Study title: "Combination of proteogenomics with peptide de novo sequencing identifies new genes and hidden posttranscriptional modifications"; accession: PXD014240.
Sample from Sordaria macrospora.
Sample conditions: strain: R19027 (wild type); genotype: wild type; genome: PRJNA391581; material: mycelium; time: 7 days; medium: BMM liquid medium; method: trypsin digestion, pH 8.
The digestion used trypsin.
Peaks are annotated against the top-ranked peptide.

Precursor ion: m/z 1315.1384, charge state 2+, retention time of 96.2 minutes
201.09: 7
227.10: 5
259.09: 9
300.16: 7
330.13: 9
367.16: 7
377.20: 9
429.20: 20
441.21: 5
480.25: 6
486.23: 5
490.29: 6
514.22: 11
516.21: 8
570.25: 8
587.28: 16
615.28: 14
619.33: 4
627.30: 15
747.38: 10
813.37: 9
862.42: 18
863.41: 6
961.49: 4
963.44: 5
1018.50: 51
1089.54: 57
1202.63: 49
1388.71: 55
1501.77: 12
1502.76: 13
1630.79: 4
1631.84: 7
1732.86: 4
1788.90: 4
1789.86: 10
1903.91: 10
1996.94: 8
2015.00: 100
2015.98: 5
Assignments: y3 +TEK (377.20), y4 +L (490.29), y5 +E (619.33), y6 +Q (747.38), y7 +D (862.42), y8 +V (961.49), y9 +G (1018.50), y10 +A (1089.54), y11 +L (1202.63), y12 +W (1388.71), y16 (1788.90), y18 +PE (2015.00), b3 +VAE (300.16), b4 +E (429.20), b5 +W (615.28), a5 (587.28), int. AE (201.09), int. PE (227.10), int. EE (259.09), int. AEE (330.13), int. PEGTE (514.22), int. AEEW (516.21), int. PEGTEI (627.30)
Match: VAEEWPEGTEIWLAGVDQELTEK
Reliability: 0.99
Runners-up: n/a
PTMs: none
Molecular formula: C118H177N27O41
Mass error: +1.0 ppm
Matched intensity: 80%
From protein: uracil phosphoribosyltransferase (SMACR_00078, A0A8S8ZHV5)
Protein positions: 185-207
Species: Sordaria macrospora